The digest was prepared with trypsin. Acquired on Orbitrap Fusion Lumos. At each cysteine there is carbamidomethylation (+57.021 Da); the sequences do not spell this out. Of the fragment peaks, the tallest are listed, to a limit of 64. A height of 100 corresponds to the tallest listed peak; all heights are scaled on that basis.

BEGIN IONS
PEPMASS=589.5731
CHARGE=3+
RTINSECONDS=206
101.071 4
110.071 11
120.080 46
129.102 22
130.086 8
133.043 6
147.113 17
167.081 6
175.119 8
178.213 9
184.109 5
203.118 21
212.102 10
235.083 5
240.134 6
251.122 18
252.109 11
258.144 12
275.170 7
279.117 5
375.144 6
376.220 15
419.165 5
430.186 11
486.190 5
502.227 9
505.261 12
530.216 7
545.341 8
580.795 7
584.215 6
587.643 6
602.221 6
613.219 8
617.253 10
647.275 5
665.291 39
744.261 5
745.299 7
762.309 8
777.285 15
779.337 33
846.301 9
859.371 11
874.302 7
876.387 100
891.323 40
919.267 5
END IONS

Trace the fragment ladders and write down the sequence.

Precursor record: m/z 589.5731 | charge 3+ | neutral mass 1765.697 Da.

y-ion series, C-terminus onward, starting at 19.018 (water plus a proton):
y1 147.113: +128.095 = K
y2 275.170: +128.057 = Q
y3 376.220: +101.050 = T
y4 505.261: +129.041 = E
y5 665.291: +160.030 = C(+57.02)
y6 779.337: +114.046 = N
y7 876.387: +97.050 = P
The gap from the last y ion to the whole peptide (MH+) is 890.32, which corresponds to a gap that this step does not resolve

With a proton (1.007) as the starting point, the b ladder from the N-terminus reads:
b2 279.117: +278.110 = possibly D + Y, or F + M
b4 530.216: +251.099 = possibly H + N
b5 617.253: +87.037 = S
b6 777.285: +160.032 = C(+57.02)
b7 891.323: +114.038 = N

Together the steps give (278.110 Da)(251.099 Da)SCNPNCETQK, with each open stretch written as its mass.

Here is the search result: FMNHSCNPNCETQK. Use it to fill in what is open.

- FM: calculated 278.109, observed 278.110
- NH: calculated 251.102, observed 251.099
Its calculated mass is 1765.697 Da, and the precursor gives 1765.697.

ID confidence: secure, 99%
Marked peaks: 101.07 imm(Q), 110.07 imm(H), 120.08 imm(F), 129.10 y1-H2O, 130.09 y1-NH3, 133.04 imm(C(cam)), 147.11 y1, 184.11 internal NP-CO, 212.10 internal NP, 251.12 a2, 252.11 internal NH, 258.14 y2-NH3, 275.17 y2, 279.12 b2, 375.14 b3-H2O, 376.22 y3, 430.19 y7-NH3²⁺, 502.23 a4, 505.26 y4, 530.22 b4, 602.22 internal PNCET, 617.25 b5, 647.28 y5-H2O, 665.29 y5, 762.31 y6-NH3, 777.29 b6, 779.34 y6, 859.37 y7-NH3, 874.30 b7-NH3, 876.39 y7, 891.32 b7